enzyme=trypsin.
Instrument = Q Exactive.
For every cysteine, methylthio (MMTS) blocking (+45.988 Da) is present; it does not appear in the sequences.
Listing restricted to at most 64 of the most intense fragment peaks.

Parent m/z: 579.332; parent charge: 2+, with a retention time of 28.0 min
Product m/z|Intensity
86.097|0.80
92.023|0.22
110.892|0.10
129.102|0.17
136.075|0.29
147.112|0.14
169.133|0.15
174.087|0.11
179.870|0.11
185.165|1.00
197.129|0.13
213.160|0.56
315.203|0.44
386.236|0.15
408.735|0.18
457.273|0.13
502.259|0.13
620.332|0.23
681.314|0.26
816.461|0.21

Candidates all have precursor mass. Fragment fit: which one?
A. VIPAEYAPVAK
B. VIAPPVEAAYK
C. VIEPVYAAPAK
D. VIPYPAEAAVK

C, VIEPVYAAPAK. Matched b and y ions stand at 2 for A, 2 for B, 8 for C and 2 for D.

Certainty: near certain, 99%
Ion assignments: [(185.165, "a(2)+"), (86.097, "L/I immonium"), (213.160, "b(2)+"), (315.203, "y(3)+"), (136.075, "Y immonium"), (620.332, "y(6)+"), (816.461, "y(8)+"), (408.735, "y(8)++"), (129.102, "y(1)-H2O+"), (386.236, "y(4)+"), (169.133, "internal-PV-CO"), (147.112, "y(1)+"), (457.273, "y(5)+"), (197.129, "internal-PV")]